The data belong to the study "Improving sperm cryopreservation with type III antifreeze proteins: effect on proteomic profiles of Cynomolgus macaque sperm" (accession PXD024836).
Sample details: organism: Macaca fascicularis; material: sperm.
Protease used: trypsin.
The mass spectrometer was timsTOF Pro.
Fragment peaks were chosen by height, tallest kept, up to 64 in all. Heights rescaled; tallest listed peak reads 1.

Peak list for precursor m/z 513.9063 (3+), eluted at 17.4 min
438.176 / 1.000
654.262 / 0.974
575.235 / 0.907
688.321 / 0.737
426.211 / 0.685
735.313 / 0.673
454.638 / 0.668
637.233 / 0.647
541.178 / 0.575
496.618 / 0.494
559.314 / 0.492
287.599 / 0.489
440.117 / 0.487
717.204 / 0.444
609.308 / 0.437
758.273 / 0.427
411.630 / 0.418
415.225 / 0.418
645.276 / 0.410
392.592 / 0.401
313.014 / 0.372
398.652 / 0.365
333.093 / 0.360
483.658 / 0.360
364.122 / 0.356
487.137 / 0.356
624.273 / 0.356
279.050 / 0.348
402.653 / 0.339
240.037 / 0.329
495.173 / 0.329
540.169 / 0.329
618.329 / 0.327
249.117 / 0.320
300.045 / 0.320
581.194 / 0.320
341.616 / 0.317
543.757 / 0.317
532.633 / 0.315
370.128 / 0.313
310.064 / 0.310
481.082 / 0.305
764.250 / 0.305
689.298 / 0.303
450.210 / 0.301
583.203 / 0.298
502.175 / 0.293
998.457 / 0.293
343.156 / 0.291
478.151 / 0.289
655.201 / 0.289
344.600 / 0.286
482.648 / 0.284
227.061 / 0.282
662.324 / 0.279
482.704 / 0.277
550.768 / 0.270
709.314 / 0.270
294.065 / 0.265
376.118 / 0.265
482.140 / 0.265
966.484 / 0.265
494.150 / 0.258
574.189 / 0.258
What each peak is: 438.176 -> y3 +MC(+57.02)K, 575.235 -> y4 +H, 688.321 -> y5 +L, 541.178 -> b4, 654.262 -> b5 +L, 227.061 -> b2-NH3, 364.122 -> b3-NH3, 637.233 -> b5-NH3, 735.313 -> b6-H2O
Proposed peptides:
* ENHC(+57.02)LVVLHMC(+57.02)K: 90%
Elemental formula: C64H106N20O18S3
Precursor mass error: -12.0 ppm
Cleavages seen: 5 of 11
Stretches of unproven order: E1-C4, M10-K12